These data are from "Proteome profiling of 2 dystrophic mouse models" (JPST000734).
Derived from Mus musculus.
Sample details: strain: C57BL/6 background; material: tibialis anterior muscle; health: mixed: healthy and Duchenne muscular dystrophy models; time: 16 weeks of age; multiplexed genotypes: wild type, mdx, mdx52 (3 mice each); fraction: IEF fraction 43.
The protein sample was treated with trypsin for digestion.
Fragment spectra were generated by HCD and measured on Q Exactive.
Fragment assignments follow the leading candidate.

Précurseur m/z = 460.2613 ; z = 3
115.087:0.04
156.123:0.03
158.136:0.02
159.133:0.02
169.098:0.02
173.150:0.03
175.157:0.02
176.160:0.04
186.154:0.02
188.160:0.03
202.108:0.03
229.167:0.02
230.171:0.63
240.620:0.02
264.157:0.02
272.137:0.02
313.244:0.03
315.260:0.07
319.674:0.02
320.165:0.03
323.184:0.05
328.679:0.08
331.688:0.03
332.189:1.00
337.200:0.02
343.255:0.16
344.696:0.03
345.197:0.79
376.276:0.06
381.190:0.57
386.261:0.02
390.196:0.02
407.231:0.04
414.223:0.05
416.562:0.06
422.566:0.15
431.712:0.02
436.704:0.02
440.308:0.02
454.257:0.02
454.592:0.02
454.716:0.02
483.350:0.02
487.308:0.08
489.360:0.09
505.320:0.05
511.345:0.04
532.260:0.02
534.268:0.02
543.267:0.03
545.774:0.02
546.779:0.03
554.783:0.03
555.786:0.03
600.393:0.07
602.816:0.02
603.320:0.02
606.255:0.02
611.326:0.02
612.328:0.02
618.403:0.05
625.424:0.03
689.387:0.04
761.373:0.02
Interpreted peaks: 230.171 [intact tag]; 315.260 [a1]; 343.255 [b1]; 440.308 [b2]; 454.257 [precursor-H2O+++]; 454.592 [precursor-H2O+++ 13C]; 483.350 [a3]; 489.360 [y2]; 511.345 [b3]; 600.393 [y3-H2O]; 618.403 [y3]; 761.373 [b5]
First choice: (+229.16)-LPAPDEK(+229.16)I with a calcium ion in place of two protons (+37.947 Da); the site is not settled - weak
Observed mass: 1377.762 Da